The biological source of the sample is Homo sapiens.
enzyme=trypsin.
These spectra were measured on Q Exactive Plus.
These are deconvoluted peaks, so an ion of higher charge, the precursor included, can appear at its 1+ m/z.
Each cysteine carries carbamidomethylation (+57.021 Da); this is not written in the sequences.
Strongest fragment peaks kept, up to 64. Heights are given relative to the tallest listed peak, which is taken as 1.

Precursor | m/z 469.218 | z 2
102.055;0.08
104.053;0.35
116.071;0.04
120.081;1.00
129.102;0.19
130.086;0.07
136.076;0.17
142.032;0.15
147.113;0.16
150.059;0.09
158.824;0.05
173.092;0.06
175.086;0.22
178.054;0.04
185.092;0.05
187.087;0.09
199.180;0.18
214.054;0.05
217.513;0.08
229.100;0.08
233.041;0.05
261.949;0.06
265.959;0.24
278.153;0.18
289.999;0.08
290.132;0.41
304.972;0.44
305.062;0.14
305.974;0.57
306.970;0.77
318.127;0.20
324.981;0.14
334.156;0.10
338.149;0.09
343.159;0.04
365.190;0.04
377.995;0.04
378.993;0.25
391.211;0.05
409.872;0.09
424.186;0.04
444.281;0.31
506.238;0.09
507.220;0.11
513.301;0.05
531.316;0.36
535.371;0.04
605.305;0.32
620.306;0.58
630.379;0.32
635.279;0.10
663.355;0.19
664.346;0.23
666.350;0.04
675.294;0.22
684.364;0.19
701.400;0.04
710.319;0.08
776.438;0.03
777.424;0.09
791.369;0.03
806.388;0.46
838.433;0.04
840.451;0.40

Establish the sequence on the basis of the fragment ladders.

The precursor has m/z 469.218 and charge 2+, which gives a neutral mass of 936.421 Da.

Beginning at water plus a proton (19.018), read the y ions from the C-terminus:
y1 147.113: +128.095 = K
y2 278.153: +131.040 = M
y4 507.220: +229.067 = possibly D + N (order not shown)
y5 620.306: +113.086 = L/I
y6 806.388: +186.082 = W
Whole peptide (MH+) minus the last y ion: 131.04 = M

So far the sequence reads MWL(229.067 Da)MK, with masses in place of the unread parts. Each L may be isoleucine.

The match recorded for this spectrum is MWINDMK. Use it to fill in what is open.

ND accounts for the 229.067 gap (calc. 229.070).
Calculated mass 936.420 Da; observed 936.421 Da.

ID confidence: fairly confident, 95%
Peak labels: 147.113 = y1 +K; 278.153 = y2 +M; 507.220 = y4 +ND; 620.306 = y5 +I; 806.388 = y6 +W; 318.127 = b2 +MW; 129.102 = y1-H2O; 130.086 = y1-NH3; 290.132 = a2; 343.159 = int(IND); 104.053 = imm. M